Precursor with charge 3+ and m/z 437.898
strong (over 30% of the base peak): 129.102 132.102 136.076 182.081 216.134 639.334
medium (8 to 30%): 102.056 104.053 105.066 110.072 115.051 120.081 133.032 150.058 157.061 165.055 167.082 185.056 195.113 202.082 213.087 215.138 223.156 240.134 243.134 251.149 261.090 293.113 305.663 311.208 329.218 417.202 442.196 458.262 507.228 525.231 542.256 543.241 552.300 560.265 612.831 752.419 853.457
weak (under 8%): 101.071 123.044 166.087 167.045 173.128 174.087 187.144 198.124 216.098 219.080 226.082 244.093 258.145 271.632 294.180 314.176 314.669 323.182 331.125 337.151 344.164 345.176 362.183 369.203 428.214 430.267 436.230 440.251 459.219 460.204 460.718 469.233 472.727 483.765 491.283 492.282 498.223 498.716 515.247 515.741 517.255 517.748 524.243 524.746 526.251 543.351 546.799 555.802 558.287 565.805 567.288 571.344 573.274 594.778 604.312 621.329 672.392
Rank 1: SNEKTISKLEY
Est. probability: 0.99
Modifications: none
Calculated mass: 1310.6718 Da
Bonds covered: 8 of 10
Protein match: Acylphosphatase-2 (ACYP2, P14621)
Residues: 82-92
Protein's organism: Homo sapiens
Precursor neutral mass: 1310.672 Da
Fragment ions: [(102.056, "Imm-E"), (136.076, "Imm-Y"), (174.087, "a2"), (182.081, "y1"), (185.056, "b2-NH3"), (202.082, "b2"), (271.632, "b5-H2O 2+"), (293.113, "y2-H2O"), (311.208, "internal ISK-H2O"), (329.218, "internal ISK"), (331.125, "b3"), (430.267, "internal KTIS"), (436.230, "b8-NH3 2+"), (442.196, "b4-NH3"), (458.262, "internal SKLE"), (459.219, "b4"), (491.283, "y8 2+"), (492.282, "b9-H2O 2+"), (542.256, "b5-H2O"), (543.241, "b5-NH3"), (546.799, "y9-H2O 2+"), (552.300, "y4"), (555.802, "y9 2+"), (560.265, "b5"), (565.805, "b10 2+"), (604.312, "y10-NH3 2+"), (612.831, "y10 2+"), (621.329, "y5-H2O"), (639.334, "y5"), (752.419, "y6"), (853.457, "y7")]

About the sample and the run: The biological material was derived from Homo sapiens. Recorded for this sample: material: prefrontal cortex, sarkosyl-insoluble filament extract; clinical group: FTLD-TDP type C; extract: sarkosyl-insoluble, chymotrypsin digest; fraction: 1. Digestion was done with chymotrypsin. Acquired on Q Exactive Plus with HCD.